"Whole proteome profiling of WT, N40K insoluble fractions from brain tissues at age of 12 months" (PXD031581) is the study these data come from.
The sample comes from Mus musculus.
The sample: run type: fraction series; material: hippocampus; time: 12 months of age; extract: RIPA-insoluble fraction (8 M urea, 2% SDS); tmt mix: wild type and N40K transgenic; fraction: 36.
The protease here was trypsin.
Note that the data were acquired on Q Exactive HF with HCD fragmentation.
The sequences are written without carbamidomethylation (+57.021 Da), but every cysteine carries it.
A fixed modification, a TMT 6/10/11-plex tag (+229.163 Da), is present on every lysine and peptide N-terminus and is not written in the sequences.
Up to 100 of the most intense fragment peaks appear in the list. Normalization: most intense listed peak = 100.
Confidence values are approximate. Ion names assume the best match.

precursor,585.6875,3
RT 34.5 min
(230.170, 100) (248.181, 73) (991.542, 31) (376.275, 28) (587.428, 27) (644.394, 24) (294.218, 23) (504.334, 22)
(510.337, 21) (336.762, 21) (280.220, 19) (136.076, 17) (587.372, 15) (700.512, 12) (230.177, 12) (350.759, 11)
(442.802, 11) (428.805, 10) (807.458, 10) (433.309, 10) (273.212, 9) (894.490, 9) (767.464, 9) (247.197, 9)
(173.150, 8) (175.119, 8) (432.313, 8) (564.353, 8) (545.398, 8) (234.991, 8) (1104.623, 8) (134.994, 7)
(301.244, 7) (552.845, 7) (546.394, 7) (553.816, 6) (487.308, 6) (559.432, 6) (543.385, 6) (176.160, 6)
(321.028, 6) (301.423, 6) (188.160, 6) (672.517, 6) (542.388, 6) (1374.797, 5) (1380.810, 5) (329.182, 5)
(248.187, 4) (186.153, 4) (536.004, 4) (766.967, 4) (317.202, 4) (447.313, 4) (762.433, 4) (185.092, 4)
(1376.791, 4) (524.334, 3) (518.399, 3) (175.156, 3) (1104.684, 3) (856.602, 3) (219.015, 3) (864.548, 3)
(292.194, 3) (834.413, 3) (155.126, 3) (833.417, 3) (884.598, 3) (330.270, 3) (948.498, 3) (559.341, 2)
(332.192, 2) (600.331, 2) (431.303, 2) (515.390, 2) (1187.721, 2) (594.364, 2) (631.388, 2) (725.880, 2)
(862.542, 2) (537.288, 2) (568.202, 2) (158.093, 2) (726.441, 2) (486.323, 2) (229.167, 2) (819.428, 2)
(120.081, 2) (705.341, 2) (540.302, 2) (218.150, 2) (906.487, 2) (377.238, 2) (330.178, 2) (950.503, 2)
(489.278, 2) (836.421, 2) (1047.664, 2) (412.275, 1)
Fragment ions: 376.275 y(1) +K, 504.334 y(2) +Q, 587.428 b(1) +K, 294.218 b(1)++, 700.512 b(2) +L, 350.759 b(2)++, 884.598 b(4) +PS, 442.802 b(4)++, 1047.664 b(5) +Y, 524.334 b(5)++, 1104.684 b(6) +G, 552.845 b(6)++, 486.323 y(2)-H2O, 487.308 y(2)-NH3, 587.372 y(3)-CH4SO, 644.394 y(4)-CH4SO, 807.458 y(5)-CH4SO, 894.490 y(6)-CH4SO, 991.542 y(7)-CH4SO, 1104.623 y(8)-CH4SO, 1187.721 b(7)-CH4SO, 559.432 a(1), 672.517 a(2), 856.602 a(4), 564.353 p-CH4SO+++, 136.076 immonium Y, 230.170 tag ion
Suggested sequence: KLPSYGM(+15.99)QK 0.99
Mods: oxidation on M7; Molecular formula: C71[13C]12H138N15[15N]3O20S; Error: +2.1 ppm; Explained intensity: 49%; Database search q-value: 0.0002; Protein: ATP-dependent DNA/RNA helicase DHX36 (Dhx36, Q8VHK9); Species: Mus musculus